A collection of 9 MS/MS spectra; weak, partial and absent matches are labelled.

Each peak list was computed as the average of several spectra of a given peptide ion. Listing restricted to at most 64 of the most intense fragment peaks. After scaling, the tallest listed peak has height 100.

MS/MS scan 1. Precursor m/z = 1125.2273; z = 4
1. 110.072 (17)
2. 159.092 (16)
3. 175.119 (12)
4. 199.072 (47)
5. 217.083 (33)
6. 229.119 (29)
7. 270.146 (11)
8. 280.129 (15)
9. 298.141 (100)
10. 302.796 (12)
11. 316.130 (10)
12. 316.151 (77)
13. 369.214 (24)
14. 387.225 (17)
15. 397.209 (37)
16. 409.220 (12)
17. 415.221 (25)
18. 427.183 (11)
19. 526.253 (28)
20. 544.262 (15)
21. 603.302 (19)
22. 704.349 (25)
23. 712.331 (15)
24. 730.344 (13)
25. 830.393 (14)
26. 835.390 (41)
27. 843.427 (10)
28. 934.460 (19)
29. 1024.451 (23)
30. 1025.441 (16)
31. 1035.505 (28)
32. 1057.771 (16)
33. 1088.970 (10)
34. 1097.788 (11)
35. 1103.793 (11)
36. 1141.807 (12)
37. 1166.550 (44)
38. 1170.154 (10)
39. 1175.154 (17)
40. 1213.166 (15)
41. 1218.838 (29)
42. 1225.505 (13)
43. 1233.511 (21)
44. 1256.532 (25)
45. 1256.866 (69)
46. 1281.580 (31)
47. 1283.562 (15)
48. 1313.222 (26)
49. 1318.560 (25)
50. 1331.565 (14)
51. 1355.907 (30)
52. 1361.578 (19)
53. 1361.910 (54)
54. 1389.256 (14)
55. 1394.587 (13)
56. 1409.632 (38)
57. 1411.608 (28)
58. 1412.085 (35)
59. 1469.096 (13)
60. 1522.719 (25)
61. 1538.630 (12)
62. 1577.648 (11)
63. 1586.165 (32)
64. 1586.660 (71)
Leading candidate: ESVVEWLMTN(deam)HPHDC(cam)PVC(cam)EEGGNC(cam)HLQDMTVMTGHSFR (prob. 99%)
Modified residues: deamidation on N10, carbamidomethylation on C15, carbamidomethylation on C18 and carbamidomethylation on C24
Elemental formula: C187H281N55O63S6
Source protein: NADH-quinone oxidoreductase subunit G (nuoG, P33602)
Protein positions: 89-126
Assigned peaks: b3-H2O (298.141) | b3 (316.151) | y27++ iso1 (1586.660) | y32+++ (1256.866) | y34+++ (1361.910) | b2-H2O (199.072) | y10 (1166.550) | y7 (835.390) | y12 (1409.632) | b4-H2O (397.209) | b2 (217.083) | y27++ (1586.165) | y11 (1281.580) | internal-VE (229.119) | y9 (1035.505) | b5-H2O (526.253) | y13 (1522.719) | y6 (704.349) | b4 (415.221) | y18++ (1024.451) | y21++ (1233.511) | y5 (603.302) | y8 (934.460) | a4 (387.225) | H immonium (110.072) | W immonium (159.092) | y27+++ (1057.771) | b5 (544.262) | b6-H2O (712.331) | y14++ (830.393) | y23++ (1331.565) | b6 (730.344) | y25++ (1469.096) | y29+++ (1141.807) | y1 (175.119) | y3 (409.220) | y27-NH3++ (1577.648) | internal-MTGH (427.183) | y19++ (1088.970) | b7 (843.427) | internal-EW (316.130)

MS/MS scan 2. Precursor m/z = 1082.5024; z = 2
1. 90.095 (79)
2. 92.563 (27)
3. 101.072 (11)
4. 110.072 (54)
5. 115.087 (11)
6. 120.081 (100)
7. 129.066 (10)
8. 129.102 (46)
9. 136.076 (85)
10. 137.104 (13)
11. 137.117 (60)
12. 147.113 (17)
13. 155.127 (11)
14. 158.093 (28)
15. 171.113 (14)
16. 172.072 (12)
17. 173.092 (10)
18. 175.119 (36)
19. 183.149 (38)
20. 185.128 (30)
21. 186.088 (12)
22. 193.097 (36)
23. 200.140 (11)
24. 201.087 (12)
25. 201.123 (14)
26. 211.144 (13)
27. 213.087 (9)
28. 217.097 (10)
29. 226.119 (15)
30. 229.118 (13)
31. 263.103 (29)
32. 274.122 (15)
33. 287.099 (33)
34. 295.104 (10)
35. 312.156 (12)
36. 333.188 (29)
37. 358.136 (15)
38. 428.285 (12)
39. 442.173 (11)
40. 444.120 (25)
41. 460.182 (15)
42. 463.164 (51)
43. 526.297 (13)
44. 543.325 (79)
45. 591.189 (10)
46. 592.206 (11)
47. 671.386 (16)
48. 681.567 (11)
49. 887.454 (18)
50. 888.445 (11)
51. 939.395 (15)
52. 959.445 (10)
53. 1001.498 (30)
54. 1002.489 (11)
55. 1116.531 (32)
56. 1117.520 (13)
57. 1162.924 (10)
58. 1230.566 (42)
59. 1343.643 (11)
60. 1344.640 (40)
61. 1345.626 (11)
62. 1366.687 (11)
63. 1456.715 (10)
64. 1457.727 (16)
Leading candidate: FDGN(deam)ACVLLNN(deam)NSEQPIGTR (prob. 50%); or FDGN(deam)ACVLLNNN(deam)SEQPIGTR (prob. 20%); or FDGNACVLLN(deam)N(deam)NSEQPIGTR (prob. 15%); or FDGNACVLLN(deam)NN(deam)SEQPIGTR (prob. 5%)
Source protein: Large ribosomal subunit protein uL14 (rplN, P0ADY3)
Protein positions: 79-98
Assigned peaks (best match): F immonium (120.081) | y5 (543.325) | y11 (1230.566) | y1 (175.119) | y10 (1116.531) | y9 (1001.498) | b2 (263.103) | y3 (333.188) | y1-NH3 (158.093) | y8 (887.454) | y6 (671.386) | y13 iso1 (1457.727) | internal-ACV (274.122) | y10 iso1 (1117.520) | y5-NH3 (526.297) | y8 iso1 (888.445) | y12 (1343.643) | Q immonium (101.072) | y9 iso1 (1002.489) | b6-H2O (591.189) | y13 (1456.715)

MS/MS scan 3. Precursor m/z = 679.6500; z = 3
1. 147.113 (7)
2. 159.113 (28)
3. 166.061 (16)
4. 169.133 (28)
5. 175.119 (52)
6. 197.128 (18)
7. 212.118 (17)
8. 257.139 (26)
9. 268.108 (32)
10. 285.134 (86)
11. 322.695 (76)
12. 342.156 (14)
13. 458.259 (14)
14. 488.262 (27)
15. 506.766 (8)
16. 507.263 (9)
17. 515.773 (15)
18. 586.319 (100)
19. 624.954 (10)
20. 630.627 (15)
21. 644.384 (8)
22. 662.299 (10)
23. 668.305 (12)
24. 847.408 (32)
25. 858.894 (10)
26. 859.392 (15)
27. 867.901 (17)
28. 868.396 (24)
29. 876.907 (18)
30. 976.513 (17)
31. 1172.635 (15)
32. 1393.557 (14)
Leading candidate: FHGMYQQDDRDIRAER (prob. 90%)
Modified residues: none
Elemental formula: C85H129N29O28S
Source protein: Sulfite reductase [NADPH] hemoprotein beta-component (cysI, P17846)
Protein positions: 54-69
Assigned peaks: b2 (285.134) | y5++ (322.695) | y1 (175.119) | a2 (257.139) | y14-NH3++ (868.396) | y14++ (876.907) | y14-H2O++ (867.901) | y8++ (515.773) | y15+++ (630.627) | b3 (342.156) | y7++ (458.259) | b11 (1393.557) | y8-NH3++ (507.263) | y5 (644.384) | y8-H2O++ (506.766)

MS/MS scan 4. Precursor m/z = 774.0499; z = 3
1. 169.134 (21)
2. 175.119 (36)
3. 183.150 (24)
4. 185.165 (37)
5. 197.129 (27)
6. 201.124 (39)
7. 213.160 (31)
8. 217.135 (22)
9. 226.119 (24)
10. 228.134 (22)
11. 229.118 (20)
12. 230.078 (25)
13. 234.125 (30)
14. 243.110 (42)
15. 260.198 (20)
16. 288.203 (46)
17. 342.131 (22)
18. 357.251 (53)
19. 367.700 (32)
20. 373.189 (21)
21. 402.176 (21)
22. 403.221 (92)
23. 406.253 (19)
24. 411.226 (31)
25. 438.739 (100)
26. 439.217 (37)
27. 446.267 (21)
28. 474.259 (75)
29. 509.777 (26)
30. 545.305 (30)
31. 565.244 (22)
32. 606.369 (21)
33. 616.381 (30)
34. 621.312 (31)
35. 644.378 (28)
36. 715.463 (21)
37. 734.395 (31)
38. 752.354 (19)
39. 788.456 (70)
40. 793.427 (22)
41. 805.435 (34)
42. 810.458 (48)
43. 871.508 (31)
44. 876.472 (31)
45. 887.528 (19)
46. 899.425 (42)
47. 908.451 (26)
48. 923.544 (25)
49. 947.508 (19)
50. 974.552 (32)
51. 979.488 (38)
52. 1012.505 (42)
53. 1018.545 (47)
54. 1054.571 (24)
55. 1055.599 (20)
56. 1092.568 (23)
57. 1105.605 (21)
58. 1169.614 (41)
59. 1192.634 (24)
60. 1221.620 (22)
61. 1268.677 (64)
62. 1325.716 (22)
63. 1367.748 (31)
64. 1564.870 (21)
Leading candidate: GANFGYDN(deam)LVVDMLGFSIMKK (prob. 85%); or GAN(deam)FGYDNLVVDMLGFSIMKK (prob. 5%)
Modified residues: deamidation on N8
Elemental formula: C105H162N24O31S2
Source protein: 2-dehydro-3-deoxyphosphooctonate aldolase (kdsA, P0A715)
Protein positions: 169-189
Assigned peaks (best match): y11 (1268.677) | y7 (810.458) | b3 (243.110) | y10 (1169.614) | y12 (1367.748) | y8 (923.544) | y9 (1054.571) | y7-NH3 (793.427) | y5 (606.369) | y3 (406.253)

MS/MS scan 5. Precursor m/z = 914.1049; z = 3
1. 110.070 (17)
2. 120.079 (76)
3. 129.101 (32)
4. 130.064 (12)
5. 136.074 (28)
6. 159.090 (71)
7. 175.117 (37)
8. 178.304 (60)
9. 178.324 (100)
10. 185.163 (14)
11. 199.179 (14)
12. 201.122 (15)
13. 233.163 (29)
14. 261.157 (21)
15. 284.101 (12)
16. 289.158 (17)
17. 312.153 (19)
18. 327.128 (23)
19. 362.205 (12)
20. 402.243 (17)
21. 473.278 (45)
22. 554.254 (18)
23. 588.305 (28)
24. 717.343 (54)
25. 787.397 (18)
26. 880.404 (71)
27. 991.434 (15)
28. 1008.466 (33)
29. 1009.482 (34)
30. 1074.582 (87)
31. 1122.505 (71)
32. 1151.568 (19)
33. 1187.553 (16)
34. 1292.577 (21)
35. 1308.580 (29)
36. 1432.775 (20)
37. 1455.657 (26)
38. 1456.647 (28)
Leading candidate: FITPDNVQN(deam)GVVFWNQYEDALNR (prob. 95%)
Modified residues: deamidation on N9
Elemental formula: C124H178N32O39
Source protein: Membrane-bound lytic murein transglycosylase B (mltB, P41052)
Protein positions: 121-143
Assigned peaks: F immonium (120.079) | y7 (880.404) | y9 (1122.505) | W immonium (159.090) | y6 (717.343) | y4 (473.278) | y1 (175.117) | y8 iso1 (1009.482) | y8 (1008.466) | a2 (233.163) | y10 (1308.580) | Y immonium (136.074) | y5 (588.305) | y11 iso1 (1456.647) | y11 (1455.657) | internal-PDN (327.128) | b2 (261.157) | b7 (787.397) | internal-PDNVQ (554.254) | y2 (289.158) | y3 (402.243) | y8-NH3 (991.434) | b3 (362.205)

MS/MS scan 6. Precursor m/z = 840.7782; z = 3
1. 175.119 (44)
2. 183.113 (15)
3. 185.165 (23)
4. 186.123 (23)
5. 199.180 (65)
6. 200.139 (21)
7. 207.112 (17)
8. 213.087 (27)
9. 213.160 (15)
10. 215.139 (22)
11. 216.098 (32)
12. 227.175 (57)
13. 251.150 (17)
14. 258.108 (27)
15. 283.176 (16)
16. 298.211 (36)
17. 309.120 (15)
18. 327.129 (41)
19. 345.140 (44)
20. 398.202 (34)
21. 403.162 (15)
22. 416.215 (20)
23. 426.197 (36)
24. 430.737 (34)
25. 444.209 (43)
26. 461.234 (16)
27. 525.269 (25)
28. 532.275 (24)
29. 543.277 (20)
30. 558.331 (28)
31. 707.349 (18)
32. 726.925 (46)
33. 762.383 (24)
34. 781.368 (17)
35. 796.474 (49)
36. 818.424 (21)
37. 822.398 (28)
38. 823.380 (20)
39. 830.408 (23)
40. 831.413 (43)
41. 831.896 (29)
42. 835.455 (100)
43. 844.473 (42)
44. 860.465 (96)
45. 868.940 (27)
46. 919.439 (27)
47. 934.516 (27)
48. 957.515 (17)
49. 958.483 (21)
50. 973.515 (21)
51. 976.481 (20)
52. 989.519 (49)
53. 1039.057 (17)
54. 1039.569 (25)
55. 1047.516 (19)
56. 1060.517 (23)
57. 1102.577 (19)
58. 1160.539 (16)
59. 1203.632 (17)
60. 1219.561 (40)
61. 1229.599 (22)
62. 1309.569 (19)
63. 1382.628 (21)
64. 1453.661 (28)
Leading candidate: ETNVVLKPGMTFTIEPM(ox)VNAGKK (prob. 90%)
Modified residues: oxidation on M17
Elemental formula: C111H186N28O34S2
Source protein: Methionine aminopeptidase (map, P0AE18)
Protein positions: 190-212
Assigned peaks: y8 (860.465) | y9 (989.519) | y8-CH4SO (796.474) | b3 (345.140) | b4 (444.209) | b3-H2O (327.129) | b4-H2O (426.197) | y8++ (430.737) | b2-H2O (213.087) | y16++ (868.940) | y19++ iso1 (1039.569) | b5-H2O (525.269) | a4 (416.215) | b5 (543.277) | y11 (1203.632) | y19++ (1039.057) | internal-KPG (283.176)

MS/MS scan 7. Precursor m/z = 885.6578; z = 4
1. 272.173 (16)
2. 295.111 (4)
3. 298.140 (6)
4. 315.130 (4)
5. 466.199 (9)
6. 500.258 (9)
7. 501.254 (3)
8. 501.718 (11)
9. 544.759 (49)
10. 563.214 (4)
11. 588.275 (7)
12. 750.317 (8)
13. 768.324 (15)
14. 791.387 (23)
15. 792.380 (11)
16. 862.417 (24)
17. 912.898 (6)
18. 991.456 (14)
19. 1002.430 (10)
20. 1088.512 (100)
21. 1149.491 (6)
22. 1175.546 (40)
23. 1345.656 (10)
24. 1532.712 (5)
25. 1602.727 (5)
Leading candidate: FM(ox)SDASIYAFLSM(ox)EQAIADAGLSPEAYQNNPR (prob. 90%)
Modified residues: oxidation on M2 and oxidation on M13
Elemental formula: C154H231N39O53S2
Source protein: 3-oxoacyl-[acyl-carrier-protein] synthase 1 (fabB, P0A953)
Protein positions: 67-98
Assigned peaks: y9 (1088.512) | y9++ (544.759) | y10 (1175.546) | y7 (862.417) | y6 (791.387) | y2 (272.173) | b7 (768.324) | y8 (991.456) | y6 iso1 (792.380) | b9 (1002.430) | y12 (1345.656) | y4 (500.258) | b7-H2O (750.317) | y10++ (588.275) | b10 (1149.491) | internal-PEA (298.140) | b2 (295.111) | internal-ADAG (315.130) | y4 iso1 (501.254)

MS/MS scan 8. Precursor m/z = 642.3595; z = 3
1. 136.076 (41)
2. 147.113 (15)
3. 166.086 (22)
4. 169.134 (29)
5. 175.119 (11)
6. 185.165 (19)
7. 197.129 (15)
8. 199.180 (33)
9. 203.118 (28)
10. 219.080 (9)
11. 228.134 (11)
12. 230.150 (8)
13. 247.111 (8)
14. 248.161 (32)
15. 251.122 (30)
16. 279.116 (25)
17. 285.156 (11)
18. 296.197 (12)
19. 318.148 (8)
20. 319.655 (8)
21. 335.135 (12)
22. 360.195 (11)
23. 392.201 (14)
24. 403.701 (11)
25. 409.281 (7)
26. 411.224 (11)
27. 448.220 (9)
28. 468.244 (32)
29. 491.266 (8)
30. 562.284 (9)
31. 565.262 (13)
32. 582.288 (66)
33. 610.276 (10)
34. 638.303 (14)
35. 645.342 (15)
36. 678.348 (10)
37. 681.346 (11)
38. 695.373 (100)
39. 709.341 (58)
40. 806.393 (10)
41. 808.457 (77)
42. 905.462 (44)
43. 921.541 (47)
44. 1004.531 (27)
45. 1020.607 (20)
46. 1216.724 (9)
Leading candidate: FMLVM(ox)APVVLLINGYTK (prob. 99%)
Modified residues: oxidation on M5
Elemental formula: C91H149N19O22S2
Source protein: Magnesium-transporting ATPase, P-type 1 (mgtA, P0ABB8)
Protein positions: 295-311
Assigned peaks: y6 (695.373) | y7 (808.457) | y5 (582.288) | b6 (709.341) | y8 (921.541) | b8 (905.462) | Y immonium (136.076) | y4 (468.244) | y2 (248.161) | a2 (251.122) | internal-PV-CO (169.134) | b9 (1004.531) | b2 (279.116) | y9 (1020.607) | y1 (147.113) | internal-PV (197.129) | b6-CH4SO (645.342) | b5 (638.303) | b3 (392.201) | y5-NH3 (565.262) | internal-NGY (335.135) | internal-PVV (296.197) | internal-ING (285.156) | y3 (411.224) | internal-LVM(ox) (360.195) | internal-IN (228.134) | a6 (681.346) | y6-NH3 (678.348) | b7 (806.393) | y11 (1216.724) | internal-INGY (448.220) | internal-M(ox)A (219.080) | internal-VM(ox) (247.111) | y2-H2O (230.150) | b4 (491.266) | internal-VM(ox)A (318.148) | internal-PVVL (409.281)

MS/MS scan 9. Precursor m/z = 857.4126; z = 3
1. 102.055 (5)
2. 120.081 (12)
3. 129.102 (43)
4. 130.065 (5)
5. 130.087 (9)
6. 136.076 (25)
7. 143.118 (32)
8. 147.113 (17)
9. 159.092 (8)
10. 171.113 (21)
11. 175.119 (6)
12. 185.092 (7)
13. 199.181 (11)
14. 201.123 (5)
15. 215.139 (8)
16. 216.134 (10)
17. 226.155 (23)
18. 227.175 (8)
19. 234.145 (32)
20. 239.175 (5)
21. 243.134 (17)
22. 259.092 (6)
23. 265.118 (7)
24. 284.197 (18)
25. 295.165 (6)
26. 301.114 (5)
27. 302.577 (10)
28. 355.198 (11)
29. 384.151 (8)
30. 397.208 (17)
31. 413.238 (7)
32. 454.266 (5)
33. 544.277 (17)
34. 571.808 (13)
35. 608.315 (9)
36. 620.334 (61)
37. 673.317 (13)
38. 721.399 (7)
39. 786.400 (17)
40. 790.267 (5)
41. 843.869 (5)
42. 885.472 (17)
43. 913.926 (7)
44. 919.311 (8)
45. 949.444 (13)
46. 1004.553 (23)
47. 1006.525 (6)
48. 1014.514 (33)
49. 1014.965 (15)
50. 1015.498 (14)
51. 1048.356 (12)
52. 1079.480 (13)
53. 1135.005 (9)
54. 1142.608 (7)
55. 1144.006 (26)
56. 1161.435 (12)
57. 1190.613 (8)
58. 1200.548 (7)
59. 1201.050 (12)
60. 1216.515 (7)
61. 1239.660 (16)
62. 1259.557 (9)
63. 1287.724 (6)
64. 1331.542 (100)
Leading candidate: E(pyro)YASTIM(ox)N(deam)AIWTGEPSVIYGNVR (prob. 90%)
Modified residues: cyclisation to pyroglutamate on E1, oxidation on M7 and deamidation on N8
Elemental formula: C115H172N28O37S
Source protein: Alpha-galactosidase (melA, P06720)
Protein positions: 326-348
Assigned peaks: Y immonium (136.076) | y9 (1004.553) | y5 (608.315) | y11 (1190.613) | W immonium (159.092) | y6 (721.399) | y1 (175.119) | E immonium (102.055)

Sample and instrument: The analysed material came from Escherichia coli. The fragments were produced by HCD.